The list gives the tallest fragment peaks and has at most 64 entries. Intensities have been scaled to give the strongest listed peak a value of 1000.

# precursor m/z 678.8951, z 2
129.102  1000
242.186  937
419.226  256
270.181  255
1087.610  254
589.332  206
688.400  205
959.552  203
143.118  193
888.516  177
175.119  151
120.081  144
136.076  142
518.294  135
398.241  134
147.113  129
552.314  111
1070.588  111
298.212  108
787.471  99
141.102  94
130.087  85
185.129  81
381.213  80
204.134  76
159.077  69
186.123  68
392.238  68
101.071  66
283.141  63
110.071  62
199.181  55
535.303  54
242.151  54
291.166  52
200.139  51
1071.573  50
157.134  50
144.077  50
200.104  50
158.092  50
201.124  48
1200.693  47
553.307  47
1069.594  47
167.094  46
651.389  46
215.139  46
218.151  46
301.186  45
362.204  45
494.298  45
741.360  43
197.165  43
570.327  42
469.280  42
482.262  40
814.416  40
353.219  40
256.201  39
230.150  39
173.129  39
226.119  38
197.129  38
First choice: [Carbamidomethyl]-VLQATVVAVGAGSK, probability 80%; alternatively something else, probability 20%
Neutral mass: 1355.776 Da
Matched peaks: 101.071 Q immonium | 129.102 a1 | 130.087 y1-17 | 147.113 y1 | 173.129 int(TV-28) | 200.104 int(QA) | 201.124 int(TV) | 242.151 int(LQ) | 242.186 a2 | 270.181 b2 | 291.166 y3 | 362.204 y4 | 381.213 b3-17 | 398.241 b3 | 419.226 y5 | 469.280 b4 | 518.294 y6 | 535.303 y12-18(2+) | 552.314 b5-18 | 570.327 b5 | 589.332 y7 | 651.389 b6-18 | 688.400 y8 | 787.471 y9 | 888.516 y10 | 959.552 y11 | 1069.594 y12-18 | 1070.588 y12-17 | 1087.610 y12 | 1200.693 y13

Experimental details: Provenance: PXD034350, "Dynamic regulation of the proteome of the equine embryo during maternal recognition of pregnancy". Sample species: Equus caballus. Experimental condition: material: embryo (conceptus). The enzyme used for digestion was trypsin. For these measurements the instrument was Q Exactive HF and fragmentation was done by HCD.